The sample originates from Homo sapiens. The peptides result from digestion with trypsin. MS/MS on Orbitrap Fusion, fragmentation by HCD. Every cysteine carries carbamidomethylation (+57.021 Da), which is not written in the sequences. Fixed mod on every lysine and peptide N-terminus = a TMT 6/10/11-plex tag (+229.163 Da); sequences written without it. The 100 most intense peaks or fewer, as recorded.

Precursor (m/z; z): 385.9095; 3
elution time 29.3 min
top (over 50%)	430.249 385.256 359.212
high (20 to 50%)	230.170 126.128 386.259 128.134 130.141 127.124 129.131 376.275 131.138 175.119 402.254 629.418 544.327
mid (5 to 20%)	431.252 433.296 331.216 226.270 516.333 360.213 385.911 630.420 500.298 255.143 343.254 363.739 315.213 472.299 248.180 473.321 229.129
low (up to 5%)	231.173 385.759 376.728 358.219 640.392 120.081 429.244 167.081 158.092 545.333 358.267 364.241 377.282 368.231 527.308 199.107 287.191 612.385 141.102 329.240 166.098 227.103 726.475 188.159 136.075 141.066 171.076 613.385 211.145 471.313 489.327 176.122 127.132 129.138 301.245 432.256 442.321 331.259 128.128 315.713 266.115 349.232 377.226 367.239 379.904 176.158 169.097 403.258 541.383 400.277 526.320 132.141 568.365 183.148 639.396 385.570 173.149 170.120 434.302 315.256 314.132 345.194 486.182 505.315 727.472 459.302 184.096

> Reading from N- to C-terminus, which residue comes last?
Residue: lysine (K).

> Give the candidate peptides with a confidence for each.
EAPLT[Dehydrated]GK (prob. 0.90)

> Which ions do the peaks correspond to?
tag reporter at 126.13 | tag reporter at 127.12 | tag reporter at 127.13 | tag reporter at 128.13 | tag reporter at 128.13 | tag reporter at 129.13 | tag reporter at 129.14 | tag reporter at 130.14 | tag reporter at 131.14 | tag reporter iso1 at 132.14 | internal T[Dehydrated]G at 141.07 | internal AP-CO at 141.10 | internal AP at 169.10 | internal PL-CO at 183.15 | internal PL at 211.15 | cleaved tag at 230.17 | cleaved tag iso1 at 231.17 | y4++ at 315.21 | y4++ iso1 at 315.71 | a1 at 331.22 | y1-H2O at 358.27 | b1 at 359.21 | b1 iso1 at 360.21 | y5++ at 363.74 | y5++ iso1 at 364.24 | y1 at 376.28 | y1 iso1 at 377.28 | parent-H2O+++ at 379.90 | parent+++ at 385.91 | a2 at 402.25 | a2 iso1 at 403.26 | b2 at 430.25 | b2 iso1 at 431.25 | b2 iso2 at 432.26 | y2 at 433.30 | y2 iso1 at 434.30 | y3 at 516.33 | b3 at 527.31 | y4-NH3 at 612.39 | y4-NH3 iso1 at 613.39 | y4 at 629.42 | y4 iso1 at 630.42 | b4 at 640.39 | y5 at 726.48 | y5 iso1 at 727.47

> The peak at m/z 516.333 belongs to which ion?
m/z 516.333 is identified as y3, representing the last 3 residues (TGK), charge 1+.

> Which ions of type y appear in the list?
y1, y2, y3, y4 and y5.

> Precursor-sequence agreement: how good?
A theoretical m/z of 385.9094 puts the error at +0.1 ppm.